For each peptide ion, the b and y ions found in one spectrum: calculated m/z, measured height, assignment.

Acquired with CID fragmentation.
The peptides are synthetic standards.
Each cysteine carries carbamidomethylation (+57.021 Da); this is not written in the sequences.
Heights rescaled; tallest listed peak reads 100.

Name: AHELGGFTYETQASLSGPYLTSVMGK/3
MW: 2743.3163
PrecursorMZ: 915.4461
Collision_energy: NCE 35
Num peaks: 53
335.175 7 y3
434.243 2 y4
451.230 1 b4
498.265 4 y9++
508.251 2 b5
521.275 7 y5
526.776 1 y10++
553.251 1 b10++
565.273 2 b6
570.292 3 y11++
603.775 3 b11++
622.323 11 y6
626.834 4 y12++
667.804 6 b12++
670.350 3 y13++
703.323 13 b13++
705.869 3 y14++
712.341 3 b7
735.407 5 y7
746.839 13 b14++
769.898 4 y15++
803.381 30 b15++
813.389 5 b8
820.422 6 y16++
846.897 64 b16++
875.408 26 b17++
884.943 6 y17++
898.470 18 y8
966.475 3 y18++
976.452 4 b9
995.523 52 y9
1005.466 2 b19++
1016.998 3 y19++
1052.544 100 y10
1062.008 12 b20++
1090.533 2 y20++
1105.495 5 b10
1112.531 13 b21++
1119.043 2 y21++
1139.577 78 y11
1147.554 4 y22++
1156.047 2 b22++
1205.582 13 b23++
1206.543 15 b11
1252.661 11 y12
1268.617 3 y24++
1271.102 3 b24++
1299.613 5 b25++
1334.601 3 b12
1339.693 11 y13
1405.638 3 b13
1410.730 4 y14
1605.754 1 b15

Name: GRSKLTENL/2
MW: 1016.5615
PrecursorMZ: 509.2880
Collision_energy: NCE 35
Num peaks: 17
214.130 8 b2
215.132 4 b4++
246.145 34 y2
301.162 4 b3
322.198 8 b6++
375.187 6 y3
386.719 48 b7++
429.257 34 b4
443.741 52 b8++
476.235 16 y4
542.341 52 b5
589.319 4 y5
643.389 34 b6
717.414 2 y6
772.431 100 b7
804.446 10 y7
886.474 4 b8

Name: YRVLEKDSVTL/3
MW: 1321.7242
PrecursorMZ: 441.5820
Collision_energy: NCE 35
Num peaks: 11
132.102 6 y1
233.150 11 y2
320.172 2 b2
331.187 1 b5++
419.250 2 y4
496.264 1 b8++
532.324 3 b4
545.798 32 b9++
596.322 100 b10++
661.367 5 b5
662.372 2 y6